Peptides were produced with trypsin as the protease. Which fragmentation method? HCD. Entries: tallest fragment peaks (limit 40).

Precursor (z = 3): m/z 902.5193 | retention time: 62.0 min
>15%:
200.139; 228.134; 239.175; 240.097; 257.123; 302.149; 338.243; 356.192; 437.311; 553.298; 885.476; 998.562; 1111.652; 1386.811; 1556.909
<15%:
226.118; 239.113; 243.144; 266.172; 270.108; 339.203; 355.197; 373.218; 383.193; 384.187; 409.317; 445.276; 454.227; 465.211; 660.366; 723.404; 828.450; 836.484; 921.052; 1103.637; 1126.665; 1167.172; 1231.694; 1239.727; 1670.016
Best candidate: [+57.0215]-AVQQPDGLAVLGIFLKIGPASQGLQK (65%)
Fragment assignments:
200.139 a2
226.118 internal-QP
228.134 b2
257.123 internal-QQ
270.108 internal-PDG
339.203 internal-IGPA
356.192 b3
383.193 internal-PDGL
384.187 internal-PASQ
445.276 y4
454.227 internal-PDGLA
553.298 internal-PDGLAV
660.366 y6
828.450 y8
885.476 y9
998.562 y10
1111.652 y22^2+
1126.665 y11
1167.172 y23-17^2+
1239.727 y12
1386.811 y13
1556.909 y15
1670.016 y16